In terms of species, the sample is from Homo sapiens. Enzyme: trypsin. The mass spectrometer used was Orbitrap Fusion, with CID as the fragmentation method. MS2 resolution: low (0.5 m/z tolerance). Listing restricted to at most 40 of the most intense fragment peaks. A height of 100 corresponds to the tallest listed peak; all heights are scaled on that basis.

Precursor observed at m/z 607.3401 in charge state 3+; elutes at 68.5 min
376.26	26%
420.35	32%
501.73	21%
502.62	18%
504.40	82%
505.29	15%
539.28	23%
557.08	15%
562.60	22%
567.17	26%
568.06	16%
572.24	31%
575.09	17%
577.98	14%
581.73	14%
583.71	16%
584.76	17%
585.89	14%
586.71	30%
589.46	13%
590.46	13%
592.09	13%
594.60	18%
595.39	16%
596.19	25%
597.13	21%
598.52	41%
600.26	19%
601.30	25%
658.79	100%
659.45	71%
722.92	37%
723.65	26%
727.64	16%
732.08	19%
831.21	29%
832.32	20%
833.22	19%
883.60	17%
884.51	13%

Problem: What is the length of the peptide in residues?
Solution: Its length is 12 residues.

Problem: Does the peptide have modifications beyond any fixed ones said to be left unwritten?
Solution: Yes. Modification(s): a TMT 6/10/11-plex tag on the N-terminus and a TMT 6/10/11-plex tag on K12.

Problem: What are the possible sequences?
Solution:
  [+229.1629]-SHNSALYSQVQK[+229.1629] - 0.98

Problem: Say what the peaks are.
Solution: 376.26 y1, 420.35 b6++, 501.73 b7++, 504.40 y2, 505.29 y2 13C, 583.71 y8++, 658.79 b10++, 722.92 b11++

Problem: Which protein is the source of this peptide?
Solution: Docking protein 1 (DOK1, Q99704), residues 443 to 454.